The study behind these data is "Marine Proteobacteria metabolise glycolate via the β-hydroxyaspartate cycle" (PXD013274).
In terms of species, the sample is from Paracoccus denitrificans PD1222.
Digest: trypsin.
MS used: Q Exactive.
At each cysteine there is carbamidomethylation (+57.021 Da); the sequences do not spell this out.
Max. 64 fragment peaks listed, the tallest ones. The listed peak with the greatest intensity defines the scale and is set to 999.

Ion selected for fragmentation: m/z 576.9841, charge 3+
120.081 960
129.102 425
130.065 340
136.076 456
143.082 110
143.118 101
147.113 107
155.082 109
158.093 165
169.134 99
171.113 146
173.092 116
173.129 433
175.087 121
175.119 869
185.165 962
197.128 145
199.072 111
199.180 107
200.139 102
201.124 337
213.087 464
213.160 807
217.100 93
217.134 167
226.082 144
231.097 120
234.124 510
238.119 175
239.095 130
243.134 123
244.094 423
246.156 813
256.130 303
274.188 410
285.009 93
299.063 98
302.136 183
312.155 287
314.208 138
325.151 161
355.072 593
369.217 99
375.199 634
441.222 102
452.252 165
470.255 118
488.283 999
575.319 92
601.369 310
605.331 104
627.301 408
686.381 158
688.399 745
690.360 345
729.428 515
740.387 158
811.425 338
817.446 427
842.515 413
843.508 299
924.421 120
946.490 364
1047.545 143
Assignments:
ion	m/z
y(1)+ +R	175.119
y(2)+ +A	246.156
y(3)+ +E	375.199
y(4)+ +L	488.283
y(5)+ +L	601.369
y(6)+ +S	688.399
y(7)+ +E	817.446
y(8)+ +E	946.490
b(2)+ +LV	213.160
b(3)+ +T	314.208
y(1)-NH3+	158.093
a(2)+	185.165
TPG-H2O internal	238.119
TPG internal	256.130
Rank 1: LVTPGTLTEESLLEAR, near certain
Mods: none
Formula: C75H129N19O27
Error: -0.0 ppm
Protein: DNA mismatch repair protein MutS (mutS, A1B095)
Position in protein: 113-128
Organism: Paracoccus denitrificans
Precursor neutral mass: 1727.930 Da